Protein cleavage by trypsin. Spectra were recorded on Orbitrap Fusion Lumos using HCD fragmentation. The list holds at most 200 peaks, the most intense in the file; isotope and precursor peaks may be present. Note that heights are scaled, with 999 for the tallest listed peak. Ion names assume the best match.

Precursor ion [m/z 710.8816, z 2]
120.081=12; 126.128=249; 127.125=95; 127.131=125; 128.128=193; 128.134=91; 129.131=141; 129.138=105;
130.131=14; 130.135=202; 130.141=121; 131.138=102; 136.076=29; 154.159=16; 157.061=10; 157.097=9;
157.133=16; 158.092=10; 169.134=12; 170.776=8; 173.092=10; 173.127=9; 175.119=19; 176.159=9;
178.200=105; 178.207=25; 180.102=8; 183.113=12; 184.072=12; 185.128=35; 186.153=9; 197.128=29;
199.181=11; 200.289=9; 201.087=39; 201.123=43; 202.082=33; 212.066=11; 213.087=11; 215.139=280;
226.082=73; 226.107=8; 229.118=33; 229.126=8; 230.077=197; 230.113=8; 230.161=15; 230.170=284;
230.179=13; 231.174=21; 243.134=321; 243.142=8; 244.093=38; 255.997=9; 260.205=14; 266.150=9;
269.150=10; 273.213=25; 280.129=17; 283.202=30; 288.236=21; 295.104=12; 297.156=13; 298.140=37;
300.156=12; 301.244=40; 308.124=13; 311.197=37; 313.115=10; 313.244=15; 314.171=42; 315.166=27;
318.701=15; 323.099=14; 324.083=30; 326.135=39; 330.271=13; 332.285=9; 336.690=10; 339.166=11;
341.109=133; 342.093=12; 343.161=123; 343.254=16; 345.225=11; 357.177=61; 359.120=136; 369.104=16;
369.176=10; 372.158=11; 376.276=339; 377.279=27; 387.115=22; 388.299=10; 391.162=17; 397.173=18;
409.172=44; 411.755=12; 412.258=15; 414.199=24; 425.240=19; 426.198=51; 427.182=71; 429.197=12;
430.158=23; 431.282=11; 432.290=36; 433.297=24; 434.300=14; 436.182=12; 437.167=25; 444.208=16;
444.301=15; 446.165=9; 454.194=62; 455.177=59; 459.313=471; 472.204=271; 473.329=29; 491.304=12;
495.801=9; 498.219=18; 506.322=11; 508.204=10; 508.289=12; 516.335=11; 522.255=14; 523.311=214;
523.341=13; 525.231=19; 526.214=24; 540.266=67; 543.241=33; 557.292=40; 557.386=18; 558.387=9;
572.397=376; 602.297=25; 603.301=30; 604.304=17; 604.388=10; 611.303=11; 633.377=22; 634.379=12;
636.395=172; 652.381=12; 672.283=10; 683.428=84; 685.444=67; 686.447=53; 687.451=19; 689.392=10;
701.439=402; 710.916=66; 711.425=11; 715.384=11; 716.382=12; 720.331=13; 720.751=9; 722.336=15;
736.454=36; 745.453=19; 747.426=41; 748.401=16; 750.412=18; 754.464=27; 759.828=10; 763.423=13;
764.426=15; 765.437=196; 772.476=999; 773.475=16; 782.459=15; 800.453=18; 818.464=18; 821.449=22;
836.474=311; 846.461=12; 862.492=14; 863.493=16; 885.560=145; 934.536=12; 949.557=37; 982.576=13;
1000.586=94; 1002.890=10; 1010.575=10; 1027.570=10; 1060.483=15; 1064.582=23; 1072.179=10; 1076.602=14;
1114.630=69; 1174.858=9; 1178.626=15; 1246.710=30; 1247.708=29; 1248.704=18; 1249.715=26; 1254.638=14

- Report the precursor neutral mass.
  Taking the proton mass 1.00728 off the m/z and then multiplying by 2 gives 1419.749 Da.

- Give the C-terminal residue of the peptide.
  Lysine (K)

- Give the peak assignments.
  y1 +K[TMT6plex] at 376.276, y2 +M[Oxidation] at 523.311, y3 +I at 636.395, y4 +E at 765.437, y5 +A at 836.474, y6 +I at 949.557, y7 +D at 1064.582, y8 +N at 1178.626, b2 +LE at 243.134, b3 +N at 357.177, b4 +D at 472.204, y2-CH4SO at 459.313, y3-CH4SO at 572.397, y4-CH4SO at 701.439, y4-H2O at 747.426, y5-CH4SO at 772.476, y5-H2O at 818.464, y6-CH4SO at 885.560, y7-CH4SO at 1000.586, y8-CH4SO at 1114.630, b3-H2O at 339.166, b4-H2O at 454.194, b4-NH3 at 455.177, a2 at 215.139, a4 at 444.208, internal-DIA at 300.156, internal-IAE at 314.171, internal-END-H2O at 341.109, internal-NDI at 343.161, internal-END at 359.120, internal-NDIA at 414.199, internal-DIAE at 429.197, intact tag at 230.170, reporter ion at 126.128, reporter ion at 127.125, reporter ion at 127.131, reporter ion at 128.128, reporter ion at 128.134, reporter ion at 129.131, reporter ion at 129.138, reporter ion at 130.131, reporter ion at 130.135, reporter ion at 130.141, reporter ion at 131.138, intact tag M+1 at 231.174, y1 M+1 at 377.279, y5-CH4SO M+1 at 773.475

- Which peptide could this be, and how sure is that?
  LENDIAEIM[Oxidation]K[TMT6plex]
Confidence: 99%

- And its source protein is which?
  CAP-Gly domain-containing linker protein 1 (Clip1, Q922J3), residues 879 to 888.

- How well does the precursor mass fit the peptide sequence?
  Theoretical m/z = 710.8814, thus error = +0.3 ppm.

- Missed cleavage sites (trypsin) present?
  It has none.